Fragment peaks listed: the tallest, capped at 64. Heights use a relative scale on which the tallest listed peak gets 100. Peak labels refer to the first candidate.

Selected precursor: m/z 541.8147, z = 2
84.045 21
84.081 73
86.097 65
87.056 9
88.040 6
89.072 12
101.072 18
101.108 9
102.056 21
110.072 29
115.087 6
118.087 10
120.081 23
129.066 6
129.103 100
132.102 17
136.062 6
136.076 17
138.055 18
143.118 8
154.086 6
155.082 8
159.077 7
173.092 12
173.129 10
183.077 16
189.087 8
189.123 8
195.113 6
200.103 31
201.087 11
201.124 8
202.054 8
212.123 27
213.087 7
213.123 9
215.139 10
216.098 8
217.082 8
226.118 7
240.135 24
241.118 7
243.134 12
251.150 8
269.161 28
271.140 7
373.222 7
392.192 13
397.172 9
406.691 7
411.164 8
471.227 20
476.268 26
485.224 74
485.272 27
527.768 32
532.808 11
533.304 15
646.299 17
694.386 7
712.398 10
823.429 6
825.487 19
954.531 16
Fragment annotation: 132.102 -> y1 +L; 269.161 -> y2 +H; 712.398 -> y6; 825.487 -> y7 +L; 954.531 -> y8 +E; 476.268 -> b8++; 251.150 -> y2-H2O; 694.386 -> y6-H2O; 240.135 -> b2-H2O; 241.118 -> b2-NH3; 101.108 -> a1; 532.808 -> p-H2O++; 533.304 -> p-NH3++; 84.045 -> imm(E-H2O); 84.081 -> imm(K-NH3); 86.097 -> imm(L/I); 88.040 -> imm(D); 102.056 -> imm(E); 110.072 -> imm(H)
Best hit: KELDSKLHL [near certain]
Molecular formula: C48H83N13O15
Theoretical neutral mass: 1081.6132 Da
Bonds covered: 5 of 8
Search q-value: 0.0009
From protein: Centromere protein F (CENPF, P49454)
Observed mass: 1081.615 Da

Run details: Species of origin: Homo sapiens. Experimental condition: strain: HAP1; material: cultured cells; extract: HLA class I immunopeptides (W6/32 immunoprecipitation). Protease digestion: not performed. MS/MS on Q Exactive HF, fragmentation by HCD.